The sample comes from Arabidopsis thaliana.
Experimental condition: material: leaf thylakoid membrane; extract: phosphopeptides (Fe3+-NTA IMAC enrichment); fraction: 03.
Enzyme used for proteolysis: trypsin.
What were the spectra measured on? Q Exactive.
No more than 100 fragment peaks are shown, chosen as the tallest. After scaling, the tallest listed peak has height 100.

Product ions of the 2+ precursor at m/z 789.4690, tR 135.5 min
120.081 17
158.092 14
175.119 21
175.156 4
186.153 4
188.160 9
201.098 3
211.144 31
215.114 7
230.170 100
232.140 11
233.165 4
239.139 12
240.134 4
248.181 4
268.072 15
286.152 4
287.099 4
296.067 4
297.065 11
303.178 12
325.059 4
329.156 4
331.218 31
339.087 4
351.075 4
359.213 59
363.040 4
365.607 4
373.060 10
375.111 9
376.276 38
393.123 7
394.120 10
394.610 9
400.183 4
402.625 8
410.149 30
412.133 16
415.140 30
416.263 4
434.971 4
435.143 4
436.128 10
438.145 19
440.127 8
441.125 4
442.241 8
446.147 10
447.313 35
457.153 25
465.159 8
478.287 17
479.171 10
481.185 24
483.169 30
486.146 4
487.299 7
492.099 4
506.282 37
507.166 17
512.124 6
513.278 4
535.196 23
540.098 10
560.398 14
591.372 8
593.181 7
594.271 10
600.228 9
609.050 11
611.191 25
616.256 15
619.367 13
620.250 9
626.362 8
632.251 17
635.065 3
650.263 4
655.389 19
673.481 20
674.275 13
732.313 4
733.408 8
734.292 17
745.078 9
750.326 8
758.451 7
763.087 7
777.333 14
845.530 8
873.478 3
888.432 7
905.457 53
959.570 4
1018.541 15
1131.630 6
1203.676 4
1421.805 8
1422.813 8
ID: [TMT6plex]-EFLNGDLIAK[TMT6plex]
Conf.: 0.99
Close rivals: none
Formula: C67[13C]8H122N14[15N]2O20; Calculated mass: 1576.9230 Da; Error: +0.3 ppm; Intensity explained: 38%; Bond coverage: 8 of 9; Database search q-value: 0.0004
Annotated peaks:
mz,ion
230.170,intact tag
359.213,b1
905.457,b6
376.276,y1
506.282,b2
447.313,y2
331.218,a1
673.481,y4
120.081,imm(F)
478.287,a2
1018.541,b7
560.398,y3
619.367,b3
845.530,y6
733.408,b4
591.372,a3
888.432,b6-NH3
1131.630,b8
287.099,internal NGD
959.570,y7
400.183,internal LNGD